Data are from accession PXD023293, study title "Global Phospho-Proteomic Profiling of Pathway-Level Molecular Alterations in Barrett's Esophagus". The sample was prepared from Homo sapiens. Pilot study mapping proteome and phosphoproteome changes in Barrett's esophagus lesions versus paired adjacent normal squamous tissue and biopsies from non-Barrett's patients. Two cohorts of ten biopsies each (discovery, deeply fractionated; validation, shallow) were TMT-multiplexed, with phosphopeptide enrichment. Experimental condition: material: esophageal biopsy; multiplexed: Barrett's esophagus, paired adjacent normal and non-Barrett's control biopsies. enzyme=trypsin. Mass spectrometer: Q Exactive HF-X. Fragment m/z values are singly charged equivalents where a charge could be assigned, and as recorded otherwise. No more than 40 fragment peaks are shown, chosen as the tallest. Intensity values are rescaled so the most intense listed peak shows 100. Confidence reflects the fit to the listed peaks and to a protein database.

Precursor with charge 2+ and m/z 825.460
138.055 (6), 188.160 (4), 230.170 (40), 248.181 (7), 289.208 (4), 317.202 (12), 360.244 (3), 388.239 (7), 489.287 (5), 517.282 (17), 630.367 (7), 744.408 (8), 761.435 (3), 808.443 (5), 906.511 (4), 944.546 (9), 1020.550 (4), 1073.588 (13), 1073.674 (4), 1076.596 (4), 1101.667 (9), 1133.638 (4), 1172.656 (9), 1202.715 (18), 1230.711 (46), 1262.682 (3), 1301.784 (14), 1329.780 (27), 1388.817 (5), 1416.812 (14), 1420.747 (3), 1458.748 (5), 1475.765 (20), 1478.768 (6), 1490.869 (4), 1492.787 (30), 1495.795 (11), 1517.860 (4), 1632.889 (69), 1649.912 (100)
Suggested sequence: (tmt)-SAELNK(tmt)EVSTN
Probability: 0.99
Formula: C64[13C]8H122N16[15N]2O25; Monoisotopic mass: 1648.9038 Da; Share of listed intensity explained: 63%; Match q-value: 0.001; Source protein: Keratin, type I cytoskeletal 13 (KRT13, P13646); Organism: Homo sapiens; Order not shown by the fragments: none
Matched peaks:
906.511,y6
1020.550,y7 +N
1133.638,y8 +L
1262.682,y9 +E
317.202,b1 +(tmt)-S
388.239,b2 +A
517.282,b3 +E
630.367,b4 +L
744.408,b5 +N
1101.667,b6 +K(tmt)
1230.711,b7 +E
1329.780,b8 +V
1416.812,b9 +S
1517.860,b10 +T
289.208,a1
360.244,a2
489.287,a3
1073.674,a6
1202.715,a7
1301.784,a8
1388.817,a9
1649.912,parent
230.170,intact tag